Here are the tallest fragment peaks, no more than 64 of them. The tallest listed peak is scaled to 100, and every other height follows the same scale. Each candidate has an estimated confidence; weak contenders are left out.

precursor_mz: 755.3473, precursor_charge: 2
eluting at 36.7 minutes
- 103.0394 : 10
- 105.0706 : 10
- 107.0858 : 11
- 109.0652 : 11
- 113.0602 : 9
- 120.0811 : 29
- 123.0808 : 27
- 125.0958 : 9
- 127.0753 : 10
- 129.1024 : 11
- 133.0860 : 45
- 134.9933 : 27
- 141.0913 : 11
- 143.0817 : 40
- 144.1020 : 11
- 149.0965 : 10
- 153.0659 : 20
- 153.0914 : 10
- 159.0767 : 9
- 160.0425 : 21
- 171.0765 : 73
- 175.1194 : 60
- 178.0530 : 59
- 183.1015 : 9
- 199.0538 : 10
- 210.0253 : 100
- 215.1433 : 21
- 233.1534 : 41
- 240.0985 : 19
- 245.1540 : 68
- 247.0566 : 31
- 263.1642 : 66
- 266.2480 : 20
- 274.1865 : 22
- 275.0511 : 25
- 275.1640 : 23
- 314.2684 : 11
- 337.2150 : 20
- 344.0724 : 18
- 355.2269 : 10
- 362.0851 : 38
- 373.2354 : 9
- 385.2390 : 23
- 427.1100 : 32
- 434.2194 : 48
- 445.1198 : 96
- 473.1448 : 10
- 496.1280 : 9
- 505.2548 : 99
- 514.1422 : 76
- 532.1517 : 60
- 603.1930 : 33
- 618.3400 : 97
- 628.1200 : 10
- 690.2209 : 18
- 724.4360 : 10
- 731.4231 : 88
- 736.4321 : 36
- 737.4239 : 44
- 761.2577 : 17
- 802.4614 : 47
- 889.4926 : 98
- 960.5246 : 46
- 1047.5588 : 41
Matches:
#1 C[+39.9949]MSTSASALLAC[+57.0215]VR (prob. 75%)
#2 anything else (prob. 25%)
Precursor neutral mass: 1508.680 Da
Matched peaks: [(505.2548, "y4"), (889.4926, "y8"), (618.3400, "y5"), (445.1198, "b4-H2O"), (731.4231, "y6"), (175.1194, "y1"), (532.1517, "b5-H2O"), (434.2194, "y3"), (802.4614, "y7"), (960.5246, "y9"), (1047.5588, "y10"), (362.0851, "b3"), (603.1930, "b6-H2O"), (247.0566, "a2"), (275.0511, "b2"), (274.1865, "y2"), (690.2209, "b7-H2O"), (344.0724, "b3-H2O"), (761.2577, "b8-H2O"), (159.0767, "internal SA")]

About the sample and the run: Sample: Homo sapiens. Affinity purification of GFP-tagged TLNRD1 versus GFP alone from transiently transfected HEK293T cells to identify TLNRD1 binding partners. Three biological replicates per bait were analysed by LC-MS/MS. Experimental condition: strain: HEK293T; material: cell lysate; genotype: transient expression of GFP-TLNRD1; treatment: GFP-TLNRD1 bait; medium: DMEM with 10% fetal bovine serum; extract: GFP-Trap pulldown. The proteins were cleaved with trypsin. Acquisition details: instrument Orbitrap Fusion Lumos, fragmentation HCD.